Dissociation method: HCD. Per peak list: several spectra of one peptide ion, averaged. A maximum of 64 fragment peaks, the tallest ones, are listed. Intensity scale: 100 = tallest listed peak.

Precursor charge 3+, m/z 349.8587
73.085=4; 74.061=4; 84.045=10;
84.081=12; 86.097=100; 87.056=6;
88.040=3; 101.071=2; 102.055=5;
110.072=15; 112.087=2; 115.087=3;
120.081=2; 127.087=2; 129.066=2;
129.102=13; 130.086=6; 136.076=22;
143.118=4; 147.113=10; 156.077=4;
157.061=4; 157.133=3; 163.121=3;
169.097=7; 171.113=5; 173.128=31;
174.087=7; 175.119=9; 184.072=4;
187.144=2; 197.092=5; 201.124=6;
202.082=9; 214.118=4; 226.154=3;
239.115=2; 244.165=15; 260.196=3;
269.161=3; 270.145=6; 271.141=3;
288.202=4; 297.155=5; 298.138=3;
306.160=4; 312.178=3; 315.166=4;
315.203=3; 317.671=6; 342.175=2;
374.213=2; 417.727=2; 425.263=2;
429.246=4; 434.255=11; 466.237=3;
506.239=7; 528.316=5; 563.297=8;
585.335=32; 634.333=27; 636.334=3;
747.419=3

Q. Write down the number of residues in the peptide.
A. A total of 9 residues.

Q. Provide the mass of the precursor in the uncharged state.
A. Taking the proton mass 1.00728 off the m/z and then multiplying by 3 gives 1046.554 Da.

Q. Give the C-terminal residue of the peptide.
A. Residue: lysine (K).

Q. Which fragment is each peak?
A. y1 (147.113), y1^2+ (74.061), y3 (434.255), y4 (563.297), y5 (634.333), y5^2+ (317.671), y6 (747.419), y6^2+ (374.213), y7^2+ (417.727), b2 (214.118), y1-H2O (129.102), y1-NH3 (130.086), y8-NH3^2+ (466.237), b2-NH3 (197.092), NSI-H2O internal (297.155), NSI internal (315.166), imm E-H2O (84.045), imm K-NH3 (84.081), imm L/I (86.097), imm N (87.056), imm E (102.055), imm R-NH3 (112.087)

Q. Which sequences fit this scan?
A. VNSIAEMRK
Confidence: 99%

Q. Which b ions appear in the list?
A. b2.